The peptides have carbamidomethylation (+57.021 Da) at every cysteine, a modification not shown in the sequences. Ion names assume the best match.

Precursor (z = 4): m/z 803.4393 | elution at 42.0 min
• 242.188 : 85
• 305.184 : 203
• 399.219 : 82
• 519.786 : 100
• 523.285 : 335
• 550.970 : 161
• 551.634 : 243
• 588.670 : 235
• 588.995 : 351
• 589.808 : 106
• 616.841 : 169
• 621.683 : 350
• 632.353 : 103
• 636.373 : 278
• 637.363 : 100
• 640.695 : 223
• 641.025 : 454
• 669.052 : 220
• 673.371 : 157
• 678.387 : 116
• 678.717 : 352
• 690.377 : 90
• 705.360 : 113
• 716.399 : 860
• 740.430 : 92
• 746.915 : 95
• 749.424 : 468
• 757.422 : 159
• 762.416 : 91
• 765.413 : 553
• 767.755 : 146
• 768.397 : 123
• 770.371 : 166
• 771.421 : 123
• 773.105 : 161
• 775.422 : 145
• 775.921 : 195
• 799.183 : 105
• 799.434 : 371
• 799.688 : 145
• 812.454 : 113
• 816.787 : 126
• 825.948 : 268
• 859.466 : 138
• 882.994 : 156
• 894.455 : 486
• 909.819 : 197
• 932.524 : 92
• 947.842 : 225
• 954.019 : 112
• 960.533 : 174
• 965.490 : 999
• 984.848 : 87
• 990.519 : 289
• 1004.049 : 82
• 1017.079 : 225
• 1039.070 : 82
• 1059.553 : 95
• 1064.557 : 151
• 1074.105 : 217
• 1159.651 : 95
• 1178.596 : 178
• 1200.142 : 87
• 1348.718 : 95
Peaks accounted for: 305.184 (y3 +SAK); 523.285 (y5 +FA); 636.373 (y6 +I); 765.413 (y7 +E); 894.455 (y8 +E); 965.490 (y9 +A); 1064.557 (y10 +V); 1178.596 (y11 +N); 589.808 (y11^2); 1348.718 (y13 +GI); 990.519 (y19^2); 909.819 (y26^3); 242.188 (b2 +IK); 673.371 (b12^2); 757.422 (b14^2 +PA); 825.948 (b15^2 +H); 550.970 (b15^3); 588.670 (b16^3 +L); 621.683 (b17^3 +V); 960.533 (b18^2 +G); 640.695 (b18^3); 1017.079 (b19^2 +I); 678.387 (b19^3); 1074.105 (b20^2 +N); 716.399 (b20^3); 749.424 (b21^3 +V); 773.105 (b22^3 +A); 799.183 (precursor-NH3^4); 641.025 (b18^3+i); 799.434 (precursor-NH3^4+i); 799.688 (precursor-NH3^4+2i)
Peptide candidates: {"IKELSELAPLHNPAHLVGINVAEEIFASAK": 0.98}
Formula: C146H236N38O43; Calculated monoisotopic mass: 3209.7448 Da; Precursor error: -5.2 ppm; Share of listed intensity explained: 66%

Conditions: Sampled organism(s): Flavobacterium sp. F52. Recorded for this sample: strain: DSM2064 (UW101); material: whole cells; medium: minimal A medium with xyloglucan. Digested with trypsin. Instrument of acquisition: Orbitrap Fusion.